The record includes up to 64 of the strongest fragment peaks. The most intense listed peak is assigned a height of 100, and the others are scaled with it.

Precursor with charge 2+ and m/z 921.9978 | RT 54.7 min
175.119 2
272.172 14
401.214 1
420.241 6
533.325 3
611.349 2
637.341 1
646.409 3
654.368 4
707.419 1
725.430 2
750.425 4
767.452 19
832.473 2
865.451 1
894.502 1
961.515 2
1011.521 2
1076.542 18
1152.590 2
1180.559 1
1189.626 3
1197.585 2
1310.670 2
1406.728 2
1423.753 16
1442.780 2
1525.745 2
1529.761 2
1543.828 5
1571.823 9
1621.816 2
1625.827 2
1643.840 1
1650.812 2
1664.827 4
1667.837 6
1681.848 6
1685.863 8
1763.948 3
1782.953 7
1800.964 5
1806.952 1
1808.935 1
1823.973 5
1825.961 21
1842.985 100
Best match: [TMTpro]-DLLGEEDIPREPR (very high, 99%)
Calculated mass: 1841.9808 Da | Precursor error: +0.1 ppm | Intensity explained: 72% | Backbone bonds with an ion: 10 of 12 | Protein's organism: Rattus norvegicus | Precursor neutral mass: 1841.981 Da | Order not fixed by the main ion series: G4-E5, P9-R10
Ion assignments:
- 1842.985: parent
- 767.452: y6
- 1076.542: b7
- 1423.753: y12
- 272.172: y2
- 1571.823: b11
- 420.241: b1
- 1543.828: a11
- 654.368: y5
- 750.425: y6-NH3
- 1189.626: b8
- 646.409: b3
- 533.325: b2
- 832.473: b5
- 1197.585: y10
- 1310.670: y11
- 961.515: b6
- 1011.521: y8
- 1442.780: b10
- 175.119: y1
- 1406.728: y12-NH3
- 637.341: y5-NH3
- 1180.559: y10-NH3
- 865.451: y7-NH3
- 401.214: y3

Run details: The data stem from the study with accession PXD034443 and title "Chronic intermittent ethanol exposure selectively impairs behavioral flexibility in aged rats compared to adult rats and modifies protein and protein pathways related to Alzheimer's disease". This sample is of Rattus norvegicus origin. Experimental condition: material: hippocampus; time: aged (70 weeks old at start); tmt mix: ethanol gavage and water gavage rats; fraction: 10. For digestion, trypsin was used. Instrument for these spectra: Q Exactive HF.